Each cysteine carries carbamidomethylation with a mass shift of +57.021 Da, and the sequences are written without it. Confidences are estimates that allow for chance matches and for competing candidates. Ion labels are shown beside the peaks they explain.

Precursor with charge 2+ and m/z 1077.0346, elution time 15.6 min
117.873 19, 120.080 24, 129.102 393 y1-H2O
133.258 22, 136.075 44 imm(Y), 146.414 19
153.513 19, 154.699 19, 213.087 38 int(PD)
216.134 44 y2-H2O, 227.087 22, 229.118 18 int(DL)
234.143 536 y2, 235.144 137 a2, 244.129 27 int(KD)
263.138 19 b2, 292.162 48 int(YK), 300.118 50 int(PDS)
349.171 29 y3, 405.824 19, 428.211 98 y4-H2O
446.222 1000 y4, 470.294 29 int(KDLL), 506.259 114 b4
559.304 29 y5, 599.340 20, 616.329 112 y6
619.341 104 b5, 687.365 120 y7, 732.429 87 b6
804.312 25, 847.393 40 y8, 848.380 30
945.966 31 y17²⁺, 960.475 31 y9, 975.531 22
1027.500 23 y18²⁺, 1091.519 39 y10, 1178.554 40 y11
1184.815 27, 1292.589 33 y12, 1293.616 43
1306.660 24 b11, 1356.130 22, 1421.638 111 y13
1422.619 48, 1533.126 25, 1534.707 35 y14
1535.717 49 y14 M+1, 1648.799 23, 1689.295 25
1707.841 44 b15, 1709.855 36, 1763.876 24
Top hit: VYKDLLENSMLCAGIPDSK (prob. 0.99)
Formula: C93H153N23O31S2; Monoisotopic mass: 2152.0544 Da; Intensity explained: 87%; Protein match: Kallikrein-7 (KLK7, P49862); Precursor neutral mass: 2152.055 Da

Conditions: Source species: Homo sapiens. The sample was digested using trypsin. The experiment used HCD for fragmentation.